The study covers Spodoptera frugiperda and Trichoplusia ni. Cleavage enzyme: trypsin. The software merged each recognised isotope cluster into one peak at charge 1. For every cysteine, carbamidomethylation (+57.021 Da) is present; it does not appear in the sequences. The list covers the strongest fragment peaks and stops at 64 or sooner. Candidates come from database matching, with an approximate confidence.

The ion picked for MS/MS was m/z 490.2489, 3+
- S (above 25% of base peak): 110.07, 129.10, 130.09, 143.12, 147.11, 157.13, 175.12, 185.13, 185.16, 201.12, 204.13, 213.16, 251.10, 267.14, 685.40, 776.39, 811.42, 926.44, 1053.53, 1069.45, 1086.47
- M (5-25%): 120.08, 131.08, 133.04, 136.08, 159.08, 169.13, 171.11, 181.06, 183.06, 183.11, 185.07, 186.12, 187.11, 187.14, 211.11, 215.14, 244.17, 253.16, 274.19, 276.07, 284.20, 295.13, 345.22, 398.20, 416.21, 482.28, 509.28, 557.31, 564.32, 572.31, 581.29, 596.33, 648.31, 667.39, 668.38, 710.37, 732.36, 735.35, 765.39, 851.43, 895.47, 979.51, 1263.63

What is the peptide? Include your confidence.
{"VLAVCDTNNHAVR": "99%"}

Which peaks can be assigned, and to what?
a2 at 185.16 | y9 at 1086.47 | immonium H at 110.07 | y1 at 175.12 | y8 at 926.44 | b2 at 213.16 | y7 at 811.42 | y9-NH3 at 1069.45 | immonium C(cam) at 133.04 | y4 at 482.28 | y3 at 345.22 | y6 at 710.37 | y5 at 596.33 | y2 at 274.19 | b3 at 284.20

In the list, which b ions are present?
b2 and b3.

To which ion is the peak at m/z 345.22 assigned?
For m/z 345.22, the assignment is y3: the last 3 residues (AVR), charge 1+.

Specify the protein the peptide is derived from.
NHL repeat-containing protein 2 (LOC118273320, A0A9R0DAD6, Spodoptera frugiperda), residues 290 to 302 (not unique: other genes encoding it, 1).

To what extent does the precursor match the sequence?
The theoretical value, m/z 490.2490, yields a relative error of -0.3 ppm.